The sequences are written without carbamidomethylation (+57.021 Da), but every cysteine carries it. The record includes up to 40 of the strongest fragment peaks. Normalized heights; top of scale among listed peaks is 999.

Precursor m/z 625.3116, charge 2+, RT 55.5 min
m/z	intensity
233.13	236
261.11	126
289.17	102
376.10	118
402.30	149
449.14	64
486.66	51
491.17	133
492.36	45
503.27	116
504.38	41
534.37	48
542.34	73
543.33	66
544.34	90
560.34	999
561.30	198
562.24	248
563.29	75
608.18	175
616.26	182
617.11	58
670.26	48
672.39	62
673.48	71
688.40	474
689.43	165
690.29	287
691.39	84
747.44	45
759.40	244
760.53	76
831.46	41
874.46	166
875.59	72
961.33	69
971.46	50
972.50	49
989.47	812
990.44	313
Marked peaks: 289.17 is y2+ +NR, 402.30 is y3+ +L, 503.27 is y4+ +T, 560.34 is y5+ +G, 688.40 is y6+ +Q, 759.40 is y7+ +A, 874.46 is y8+ +D, 989.47 is y9+ +D, 261.11 is b2+ +FL, 376.10 is b3+ +D, 491.17 is b4+ +D, 562.24 is b5+ +A, 690.29 is b6+ +Q, 747.44 is b7+ +G, 961.33 is b9+ +TL, 542.34 is y5-H2O+, 670.26 is y6-H2O+, 971.46 is y9-H2O+, 544.34 is b5-H2O+, 672.39 is b6-H2O+, 831.46 is b8-NH3+, 233.13 is a2+, 616.26 is precursor-H2O++, 492.36 is b4+ M+1, 504.38 is y4+ M+1, 561.30 is y5+ M+1, 563.29 is b5+ M+1, 689.43 is y6+ M+1, 691.39 is b6+ M+1, 760.53 is y7+ M+1, 875.59 is y8+ M+1, 990.44 is y9+ M+1
Proposed peptide: FLDDAQGTLNR
Match confidence: confident
Modifications: none
Theoretical neutral mass: 1248.6099 Da
Precursor error: -1.0 ppm
Explained intensity: 91%
Cleavages seen: 8 of 10
Protein match: Lipoprotein (MXAN_7039, Q1CWS1)
Residues: 576-586
Organism: Myxococcus xanthus
Order not fixed by the main ion series: F1-L2, N10-R11

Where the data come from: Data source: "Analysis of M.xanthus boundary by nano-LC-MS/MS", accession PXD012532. Taxon: Myxococcus xanthus DK 1622. Experimental condition: strain: DK1622; material: colony cells from interaction zone; medium: CTT agar (1.5%); pairing: wild type with wild type (non-boundary); genotype: wild type. The digesting enzyme was trypsin. Instrument used: LTQ Orbitrap Velos. Fragmentation used: CID. Fragments were measured at unit resolution, so match them within 0.5 m/z.